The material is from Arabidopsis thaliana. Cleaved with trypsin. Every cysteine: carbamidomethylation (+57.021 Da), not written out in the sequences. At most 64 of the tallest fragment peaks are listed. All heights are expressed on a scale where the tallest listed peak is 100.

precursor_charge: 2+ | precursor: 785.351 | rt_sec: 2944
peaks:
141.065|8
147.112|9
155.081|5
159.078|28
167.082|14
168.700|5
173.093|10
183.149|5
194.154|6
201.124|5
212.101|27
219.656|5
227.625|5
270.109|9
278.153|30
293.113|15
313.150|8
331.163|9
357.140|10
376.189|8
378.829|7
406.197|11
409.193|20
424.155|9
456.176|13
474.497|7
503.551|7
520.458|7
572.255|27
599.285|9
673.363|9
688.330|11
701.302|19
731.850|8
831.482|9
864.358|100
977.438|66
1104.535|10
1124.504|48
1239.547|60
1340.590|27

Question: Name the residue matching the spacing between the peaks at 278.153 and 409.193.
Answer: The peaks are 131.040 apart, matching methionine (M) with residue mass 131.040.

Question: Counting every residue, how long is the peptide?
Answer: The peptide has 13 residues.

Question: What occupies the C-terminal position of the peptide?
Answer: Lysine, i.e. K.

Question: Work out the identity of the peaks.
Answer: 147.112 y1, 278.153 y2, 409.193 y3, 572.255 y4, 701.302 y5, 864.358 y6, 977.438 y7, 1124.504 y8, 1239.547 y9, 1340.590 y10, 159.078 b2, 331.163 b4, 141.065 b2-H2O, 212.101 b3-H2O, 313.150 b4-H2O, 688.330 b7-H2O, 155.081 int(AT-H2O), 173.093 int(AT), 293.113 int(YE), 406.197 int(LYE), 424.155 int(EYM), 456.176 int(YEY)

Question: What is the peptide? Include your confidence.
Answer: ASATDFLYEYMMK 99%

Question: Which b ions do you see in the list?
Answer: b2 and b4.

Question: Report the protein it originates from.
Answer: (thale cress) hypothetical protein (AT9943_LOCUS13719, A0A7G2EXP0), residues 453 to 465 (not unique: other genes encoding it, 2).